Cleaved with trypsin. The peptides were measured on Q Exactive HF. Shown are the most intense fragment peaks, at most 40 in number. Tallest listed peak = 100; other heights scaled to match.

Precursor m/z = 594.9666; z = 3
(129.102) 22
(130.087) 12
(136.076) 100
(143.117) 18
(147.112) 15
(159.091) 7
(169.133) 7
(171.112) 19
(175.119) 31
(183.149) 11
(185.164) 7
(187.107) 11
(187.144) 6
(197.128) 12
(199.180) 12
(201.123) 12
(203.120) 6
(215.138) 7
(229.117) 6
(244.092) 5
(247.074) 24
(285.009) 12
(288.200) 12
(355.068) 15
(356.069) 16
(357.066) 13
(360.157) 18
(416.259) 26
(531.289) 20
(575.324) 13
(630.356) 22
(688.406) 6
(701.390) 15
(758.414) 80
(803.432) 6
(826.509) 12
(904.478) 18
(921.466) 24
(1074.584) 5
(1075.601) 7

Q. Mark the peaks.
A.
175.119,y1 +R
288.200,y2 +I
416.259,y3 +Q
531.289,y4 +D
630.356,y5 +V
701.390,y6 +A
758.414,y7 +G
921.466,y8 +Y
247.074,b2 +MD
360.157,b3 +I
143.117,LG-CO internal
171.112,LG internal
201.123,DI-CO internal
229.117,DI internal
244.092,DQ internal
136.076,imm Y

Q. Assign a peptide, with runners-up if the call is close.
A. MDILGANFYGAVDQIR, probability 0.99

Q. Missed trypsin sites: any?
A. None.

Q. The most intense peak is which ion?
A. m/z 136.076: imm Y, the immonium ion of tyrosine.

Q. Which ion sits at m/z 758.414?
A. The signal at m/z 758.414 is annotated y7: the last 7 residues (GAVDQIR), charge 1+.